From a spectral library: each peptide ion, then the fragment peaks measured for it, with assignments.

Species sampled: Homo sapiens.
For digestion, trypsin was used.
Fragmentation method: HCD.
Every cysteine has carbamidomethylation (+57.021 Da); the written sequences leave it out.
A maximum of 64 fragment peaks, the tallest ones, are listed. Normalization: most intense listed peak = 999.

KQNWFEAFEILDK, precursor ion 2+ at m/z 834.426
(110.071, 100)
(120.081, 542) F immonium
(129.102, 714) y1-H2O+
(130.086, 114) y1-NH3+
(133.043, 87)
(136.076, 245)
(147.113, 321) y1+
(159.092, 124) W immonium
(172.072, 80)
(173.129, 176)
(175.119, 158)
(183.150, 83)
(200.103, 108)
(201.124, 100)
(215.140, 66)
(218.150, 103)
(222.124, 76)
(226.119, 63)
(239.150, 78) b2-H2O+
(239.176, 184)
(240.134, 120) b2-NH3+
(240.162, 74)
(257.161, 81) b2+
(258.146, 125)
(262.140, 277) y2+
(277.118, 87)
(288.205, 83)
(319.140, 370)
(348.157, 64) internal FEA
(371.199, 63) b3+
(375.225, 189) y3+
(382.207, 103)
(399.230, 67)
(404.213, 156)
(488.308, 138) y4+
(514.251, 121)
(517.297, 149)
(529.292, 62)
(540.272, 112)
(615.324, 79)
(648.273, 61)
(831.452, 64)
(892.476, 65)
(904.445, 71) b7+
(918.490, 141)
(964.496, 103) y8+
(1037.662, 176)
(1038.650, 566)
(1039.650, 999)
(1051.494, 66) b8+
(1111.571, 132) y9+
(1133.576, 80)
(1137.714, 81)
(1138.738, 188)
(1139.727, 132)
(1180.548, 145) b9+
(1230.627, 169)
(1239.725, 66)
(1266.793, 98)
(1267.782, 122)
(1297.637, 114) y10+
(1338.824, 77)
(1411.695, 130) y11+
(1466.857, 93)
Reliability: 0.99